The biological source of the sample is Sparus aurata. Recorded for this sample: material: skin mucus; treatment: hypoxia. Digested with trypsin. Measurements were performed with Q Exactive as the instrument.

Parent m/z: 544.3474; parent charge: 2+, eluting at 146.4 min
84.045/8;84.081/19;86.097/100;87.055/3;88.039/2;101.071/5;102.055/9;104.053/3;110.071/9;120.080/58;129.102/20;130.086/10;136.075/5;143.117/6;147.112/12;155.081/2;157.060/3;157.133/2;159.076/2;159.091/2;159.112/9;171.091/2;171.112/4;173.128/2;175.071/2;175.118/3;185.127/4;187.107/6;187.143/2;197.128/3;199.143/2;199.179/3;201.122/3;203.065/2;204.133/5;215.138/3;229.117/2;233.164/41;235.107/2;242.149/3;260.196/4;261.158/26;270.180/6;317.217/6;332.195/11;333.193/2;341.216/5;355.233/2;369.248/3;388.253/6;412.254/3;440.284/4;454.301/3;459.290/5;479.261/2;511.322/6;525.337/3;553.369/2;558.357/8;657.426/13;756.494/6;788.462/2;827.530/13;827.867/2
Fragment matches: 84.081 -> immonium K-NH3 | 86.097 -> immonium L/I | 120.080 -> immonium F | 129.102 -> y1-H2O | 130.086 -> y1-NH3 | 143.117 -> int. AV-CO | 147.112 -> y1 | 157.133 -> int. LA-CO | 171.112 -> int. AV | 185.127 -> int. LA | 187.107 -> y2-NH3 | 199.143 -> int. VV | 204.133 -> y2 | 233.164 -> a2 | 242.149 -> int. VAA | 261.158 -> b2 | 270.180 -> int. AVV | 317.217 -> y3 | 332.195 -> b3 | 341.216 -> int. VVAA | 355.233 -> int. VAAL | 369.248 -> int. AVVV | 388.253 -> y4 | 459.290 -> y5 | 558.357 -> y6 | 657.426 -> y7 | 756.494 -> y8 | 827.530 -> y9
What it could be:
  FLAVVVAALGK	0.99
PTMs: none | Neutral mass: 1086.680 Da | Order taken from the database: F1-L2